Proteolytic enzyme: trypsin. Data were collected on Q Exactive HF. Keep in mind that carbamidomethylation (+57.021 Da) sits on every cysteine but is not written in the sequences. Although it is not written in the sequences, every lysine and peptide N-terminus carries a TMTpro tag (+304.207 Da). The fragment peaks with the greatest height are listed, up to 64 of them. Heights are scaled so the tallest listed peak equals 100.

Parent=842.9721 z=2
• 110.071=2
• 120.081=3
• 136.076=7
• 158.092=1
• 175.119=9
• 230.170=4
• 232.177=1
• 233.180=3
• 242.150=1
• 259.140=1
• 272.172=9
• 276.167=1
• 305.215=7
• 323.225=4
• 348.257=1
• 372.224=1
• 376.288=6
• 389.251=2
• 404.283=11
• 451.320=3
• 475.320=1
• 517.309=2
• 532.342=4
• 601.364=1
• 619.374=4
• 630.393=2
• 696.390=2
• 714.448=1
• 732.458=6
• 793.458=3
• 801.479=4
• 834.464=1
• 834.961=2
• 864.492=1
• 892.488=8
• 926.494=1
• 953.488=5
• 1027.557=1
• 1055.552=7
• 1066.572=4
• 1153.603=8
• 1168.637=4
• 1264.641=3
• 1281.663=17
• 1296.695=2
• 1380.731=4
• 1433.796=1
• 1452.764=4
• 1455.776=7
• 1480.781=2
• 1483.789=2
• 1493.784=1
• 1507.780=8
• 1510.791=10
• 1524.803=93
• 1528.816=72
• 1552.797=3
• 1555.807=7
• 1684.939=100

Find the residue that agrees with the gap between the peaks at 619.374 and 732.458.
A difference of 113.084 is observed; it matches leucine or isoleucine (L/I), residue mass 113.084.

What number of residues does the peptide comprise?
A total of 11 residues.

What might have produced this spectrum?
VQSLCYLQLTR, 0.99

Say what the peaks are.
1684.939,p
1281.663,y10
404.283,b1
175.119,y1
1153.603,y9
892.488,b5
136.076,Imm-Y
305.215,whole tag
1055.552,b6
376.288,a1
732.458,b4
953.488,y7
1168.637,b7
532.342,b2
619.374,b3
1066.572,y8
1264.641,y10-NH3
793.458,y6
1296.695,b8
517.309,y4
834.961,p-NH3^2+ iso1
630.393,y5
389.251,y3
259.140,y2-NH3
158.092,y1-NH3
834.464,p-NH3^2+
714.448,b4-H2O
864.492,a5
276.167,y2
1027.557,a6
372.224,y3-NH3
601.364,b3-H2O

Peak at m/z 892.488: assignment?
m/z 892.488, ion b5, the first 5 residues (VQSLC), charge 1+.

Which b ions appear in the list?
b1, b2, b3, b4, b5, b6, b7 and b8.

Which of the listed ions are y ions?
y1, y2, y3, y4, y5, y6, y7, y8, y9 and y10.

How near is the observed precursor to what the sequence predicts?
The calculated value is m/z 842.9724, and the resulting error is -0.4 ppm.